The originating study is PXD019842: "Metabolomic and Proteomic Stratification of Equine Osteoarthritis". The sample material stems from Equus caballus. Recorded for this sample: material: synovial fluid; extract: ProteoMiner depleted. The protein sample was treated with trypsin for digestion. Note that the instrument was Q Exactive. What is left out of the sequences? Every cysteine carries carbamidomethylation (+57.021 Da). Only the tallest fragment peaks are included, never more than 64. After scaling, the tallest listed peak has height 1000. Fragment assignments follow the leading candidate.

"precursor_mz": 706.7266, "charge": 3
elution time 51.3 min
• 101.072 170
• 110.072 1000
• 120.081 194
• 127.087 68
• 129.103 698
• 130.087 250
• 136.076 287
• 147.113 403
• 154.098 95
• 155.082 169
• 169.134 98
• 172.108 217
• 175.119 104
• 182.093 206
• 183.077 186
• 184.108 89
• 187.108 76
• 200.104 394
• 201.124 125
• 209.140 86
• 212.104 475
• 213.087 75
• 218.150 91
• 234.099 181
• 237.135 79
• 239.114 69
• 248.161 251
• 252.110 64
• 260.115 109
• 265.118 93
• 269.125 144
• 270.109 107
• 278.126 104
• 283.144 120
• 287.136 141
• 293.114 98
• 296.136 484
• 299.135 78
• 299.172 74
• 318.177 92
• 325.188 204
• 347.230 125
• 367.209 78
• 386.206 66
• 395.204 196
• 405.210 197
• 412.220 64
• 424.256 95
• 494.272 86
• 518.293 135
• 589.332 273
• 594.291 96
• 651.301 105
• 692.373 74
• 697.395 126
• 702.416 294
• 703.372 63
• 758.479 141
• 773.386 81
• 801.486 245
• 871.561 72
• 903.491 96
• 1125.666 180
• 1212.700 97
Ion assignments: y1+ +K at 147.11, y2+ +T at 248.16, y3+ +V at 347.23, y7+ at 758.48, y8+ +I at 871.56, b3+ +GTH at 296.14, b4+ +V at 395.20, b5+ +V at 494.27, b8++ +ETV at 412.22, b15++ at 773.39, y1-H2O+ at 129.10, y1-NH3+ at 130.09, b3-H2O+ at 278.13, a4+ at 367.21, IGQ internal at 299.17, Imm-Q at 101.07, Imm-H at 110.07
Leading candidate: GTHVVETVDATHIGQLIVTK (confidence 99%)
Precursor mass error: +4.7 ppm
Matched intensity: 39%
Bonds covered: 10 of 19
Taxon: Equus caballus
Measured neutral mass: 2117.158 Da
Peptide ends: one end was not made by the enzyme
Order not shown by the fragments: G1-H3, E6-V8, D9-H12, G14-Q15